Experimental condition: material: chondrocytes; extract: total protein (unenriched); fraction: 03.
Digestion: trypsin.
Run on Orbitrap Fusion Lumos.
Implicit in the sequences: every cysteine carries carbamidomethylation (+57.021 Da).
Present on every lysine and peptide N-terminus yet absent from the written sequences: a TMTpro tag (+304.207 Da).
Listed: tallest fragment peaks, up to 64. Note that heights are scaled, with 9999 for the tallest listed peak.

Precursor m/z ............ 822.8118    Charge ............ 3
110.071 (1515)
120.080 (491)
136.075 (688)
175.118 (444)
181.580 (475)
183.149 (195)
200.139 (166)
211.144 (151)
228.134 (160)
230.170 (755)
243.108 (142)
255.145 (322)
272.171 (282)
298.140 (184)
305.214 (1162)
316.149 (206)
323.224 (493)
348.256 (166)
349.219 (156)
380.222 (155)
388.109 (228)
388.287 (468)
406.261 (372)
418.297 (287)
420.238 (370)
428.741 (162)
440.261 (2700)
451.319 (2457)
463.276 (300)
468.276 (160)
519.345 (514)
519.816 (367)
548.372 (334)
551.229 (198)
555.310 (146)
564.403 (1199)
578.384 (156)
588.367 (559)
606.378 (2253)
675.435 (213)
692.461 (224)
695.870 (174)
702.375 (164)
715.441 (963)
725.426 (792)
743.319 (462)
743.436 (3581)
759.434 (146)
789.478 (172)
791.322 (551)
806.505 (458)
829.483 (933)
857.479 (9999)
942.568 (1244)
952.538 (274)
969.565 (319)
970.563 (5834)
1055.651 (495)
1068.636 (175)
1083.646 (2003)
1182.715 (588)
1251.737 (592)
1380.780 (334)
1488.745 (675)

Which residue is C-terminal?
K = lysine.

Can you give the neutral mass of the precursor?
2465.414 Da, the result of (m/z minus 1.00728) times 3.

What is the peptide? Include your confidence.
TLSHNLLVSEVYNQLK, 0.99

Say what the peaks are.
  110.071 imm(H)
  136.075 imm(Y)
  200.139 int. NL-CO
  228.134 int. NL
  243.108 int. NQ
  298.140 int. VSE-H2O
  305.214 intact tag
  316.149 int. VSE
  406.261 b1
  420.238 b5-H2O(2+)
  451.319 y1
  519.345 b2
  564.403 y2
  578.384 a3
  588.367 b3-H2O
  606.378 b3
  675.435 y3-NH3
  692.461 y3
  715.441 a4
  725.426 b4-H2O
  743.436 b4
  789.478 y4-NH3
  806.505 y4
  829.483 a5
  857.479 b5
  942.568 a6
  969.565 y5
  970.563 b6
  1055.651 a7
  1068.636 y6
  1083.646 b7
  1182.715 b8
  1251.737 b9-H2O
  1380.780 b10-H2O

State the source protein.
Cullin-4B (Cul4b, A2A432), residues 920 to 935.

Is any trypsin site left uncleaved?
No missed cleavages.